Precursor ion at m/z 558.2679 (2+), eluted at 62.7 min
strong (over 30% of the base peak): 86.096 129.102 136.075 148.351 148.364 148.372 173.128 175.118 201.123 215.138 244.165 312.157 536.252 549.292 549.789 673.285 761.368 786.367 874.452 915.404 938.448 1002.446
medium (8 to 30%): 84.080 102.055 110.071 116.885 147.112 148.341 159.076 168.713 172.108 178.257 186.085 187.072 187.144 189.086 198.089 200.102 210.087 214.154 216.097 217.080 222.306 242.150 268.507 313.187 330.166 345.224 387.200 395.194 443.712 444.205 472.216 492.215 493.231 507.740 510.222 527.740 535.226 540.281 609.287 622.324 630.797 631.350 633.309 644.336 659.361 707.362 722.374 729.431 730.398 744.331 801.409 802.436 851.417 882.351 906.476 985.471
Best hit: ISELYDTM(ox)K
How sure: firm
Modifications: oxidation on M8; Theoretical neutral mass: 1114.5216 Da; Matched intensity: 39%; Backbone bonds with an ion: 7 of 8; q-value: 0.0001; Precursor neutral mass: 1114.521 Da; Residues whose order the peaks leave open: T7-M8
Peak assignments: {"84.080": "imm(K-NH3)", "86.096": "imm(L/I)", "102.055": "imm(E)", "129.102": "y1-H2O", "136.075": "imm(Y)", "147.112": "y1", "173.128": "a2", "201.123": "b2", "312.157": "b3-H2O", "330.166": "b3", "395.194": "y3", "492.215": "y4-H2O", "493.231": "int SELY", "510.222": "y4", "609.287": "y5-CH4SO", "673.285": "y5", "722.374": "y6-CH4SO", "786.367": "y6", "851.417": "y7-CH4SO", "915.404": "y7", "938.448": "y8-CH4SO", "1002.446": "y8"}

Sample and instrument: Experimental condition: organism: Saccharomyces cerevisiae. Digestion was done with trypsin. Ion dissociation was performed by HCD.